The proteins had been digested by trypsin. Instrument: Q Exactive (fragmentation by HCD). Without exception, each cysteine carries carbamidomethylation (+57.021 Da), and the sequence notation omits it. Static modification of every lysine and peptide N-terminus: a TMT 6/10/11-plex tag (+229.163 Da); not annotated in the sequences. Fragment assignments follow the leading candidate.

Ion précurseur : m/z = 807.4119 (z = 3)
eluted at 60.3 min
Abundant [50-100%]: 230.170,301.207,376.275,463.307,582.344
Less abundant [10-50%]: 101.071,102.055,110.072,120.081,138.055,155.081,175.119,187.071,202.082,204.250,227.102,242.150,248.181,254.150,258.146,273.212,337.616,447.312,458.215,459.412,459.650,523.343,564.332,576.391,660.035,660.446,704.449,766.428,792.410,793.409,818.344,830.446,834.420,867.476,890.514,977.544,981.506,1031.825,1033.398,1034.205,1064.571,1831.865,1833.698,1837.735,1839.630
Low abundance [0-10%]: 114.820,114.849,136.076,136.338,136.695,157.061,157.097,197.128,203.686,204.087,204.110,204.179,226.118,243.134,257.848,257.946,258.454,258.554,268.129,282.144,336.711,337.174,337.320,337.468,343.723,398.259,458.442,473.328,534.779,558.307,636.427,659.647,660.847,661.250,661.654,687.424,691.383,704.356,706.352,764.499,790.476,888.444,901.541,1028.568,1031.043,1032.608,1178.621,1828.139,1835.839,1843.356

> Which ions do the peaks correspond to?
[(376.275, "y1"), (463.307, "y2"), (576.391, "y3"), (704.449, "y4"), (890.514, "y6"), (977.544, "y7"), (1064.571, "y8"), (1178.621, "y9"), (301.207, "b1"), (398.259, "b2"), (582.344, "b4"), (766.428, "b6"), (867.476, "b7"), (687.424, "y4-NH3"), (343.723, "y4-H2O^2"), (564.332, "b4-H2O"), (273.212, "a1"), (282.144, "internal PPS"), (101.071, "immonium Q"), (102.055, "immonium E"), (230.170, "whole tag")]

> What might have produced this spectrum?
{"APPSPSTNSSSNSSGEQLSK": "99%"}

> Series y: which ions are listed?
y1, y2, y3, y4, y6, y7, y8 and y9.

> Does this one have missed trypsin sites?
None were missed.